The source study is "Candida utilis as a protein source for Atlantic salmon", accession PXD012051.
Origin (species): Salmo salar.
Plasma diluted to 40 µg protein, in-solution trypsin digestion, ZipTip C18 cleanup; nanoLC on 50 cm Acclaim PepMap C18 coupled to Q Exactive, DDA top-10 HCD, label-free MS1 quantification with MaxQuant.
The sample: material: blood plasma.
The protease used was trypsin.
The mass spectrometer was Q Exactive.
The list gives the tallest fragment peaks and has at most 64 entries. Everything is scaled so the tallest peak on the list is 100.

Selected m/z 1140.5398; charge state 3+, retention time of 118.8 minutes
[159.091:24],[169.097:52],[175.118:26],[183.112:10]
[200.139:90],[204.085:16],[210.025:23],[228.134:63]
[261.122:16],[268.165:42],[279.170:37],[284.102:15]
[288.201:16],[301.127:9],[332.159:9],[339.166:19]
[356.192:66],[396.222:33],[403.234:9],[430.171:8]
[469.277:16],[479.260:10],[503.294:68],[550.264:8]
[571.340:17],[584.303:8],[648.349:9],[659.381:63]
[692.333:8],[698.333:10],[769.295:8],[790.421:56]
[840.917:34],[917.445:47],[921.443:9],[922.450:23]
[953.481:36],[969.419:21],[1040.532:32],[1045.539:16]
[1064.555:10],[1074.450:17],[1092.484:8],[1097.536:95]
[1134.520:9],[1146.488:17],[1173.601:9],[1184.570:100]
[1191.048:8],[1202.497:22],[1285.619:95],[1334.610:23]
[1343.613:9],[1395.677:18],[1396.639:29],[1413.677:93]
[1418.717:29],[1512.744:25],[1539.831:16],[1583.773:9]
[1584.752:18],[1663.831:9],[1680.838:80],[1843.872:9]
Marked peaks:
y11 1184.570
y10 1097.536
y12 1285.619
y13 1413.677
internal-VQ-CO 200.139
y16 1680.838
y4 503.294
y6 659.381
internal-VQ 228.134
y7 790.421
internal-PA 169.097
internal-PAV 268.165
y8 953.481
y16^2+ 840.917
internal-PAVQ 396.222
y13-NH3 1396.639
y1 175.118
y14 1512.744
immonium W 159.091
y17^2+ 922.450
b11 1202.497
y13-H2O 1395.677
y2 288.201
internal-YP 261.122
b2-NH3 284.102
y13-H2O^2+ 698.333
y15 1583.773
y17 1843.872
precursor-H2O^3+ 1134.520
internal-YPA 332.159
b2 301.127
b3 430.171
b7-NH3 769.295
internal-PAVQTS 584.303
Putative peptide: WNEQGGNSLTDFVQYPAVQTSGSYMGVSQLR
ID confidence: 0.99
Formula: C149H223N41O50S; Theoretical neutral mass: 3418.5888 Da; Share of listed intensity explained: 70%; Backbone bonds with an ion: 17 of 30; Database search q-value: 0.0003; Measured neutral mass: 3418.598 Da; Order not shown by the fragments: W1-N2, Q4-D11, F12-Q14, G22-S23, G26-V27, S28-Q29